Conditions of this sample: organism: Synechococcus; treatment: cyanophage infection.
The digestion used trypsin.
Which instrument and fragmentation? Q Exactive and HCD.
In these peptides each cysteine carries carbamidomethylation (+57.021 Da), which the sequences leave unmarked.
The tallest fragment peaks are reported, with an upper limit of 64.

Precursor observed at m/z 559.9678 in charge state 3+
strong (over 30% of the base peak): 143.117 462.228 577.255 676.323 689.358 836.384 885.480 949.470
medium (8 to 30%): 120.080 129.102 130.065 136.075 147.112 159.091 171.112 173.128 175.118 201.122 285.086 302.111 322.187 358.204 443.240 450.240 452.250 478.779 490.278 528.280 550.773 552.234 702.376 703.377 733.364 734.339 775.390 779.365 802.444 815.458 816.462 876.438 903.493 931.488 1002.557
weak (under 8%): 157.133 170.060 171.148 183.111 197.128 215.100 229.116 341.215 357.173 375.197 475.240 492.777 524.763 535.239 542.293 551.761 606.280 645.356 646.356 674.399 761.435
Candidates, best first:
* KTQPSFLTVVDSAER | 90%
Molecular formula: C73H120N20O25
Calculated mass: 1676.8733 Da
Explained intensity: 51%
Observed mass: 1676.882 Da
Residues whose order the peaks leave open: K1-Q3, P4-S5, A13-E14
Peak annotations: 676.32 y6; 577.26 y5; 462.23 y4; 885.48 b8-H2O; 689.36 b6; 175.12 y1; 775.39 y7; 903.49 b8; 120.08 Imm-F; 876.44 y8; 802.44 b7; 173.13 internal TV-CO; 201.12 internal TV; 1002.56 b9; 443.24 b8-H2O++; 452.25 b8++; 358.20 b3; 542.29 b5; 492.78 b9-H2O++; 645.36 internal PSFLTV; 375.20 y3; 215.10 internal VD; 183.11 internal TV-H2O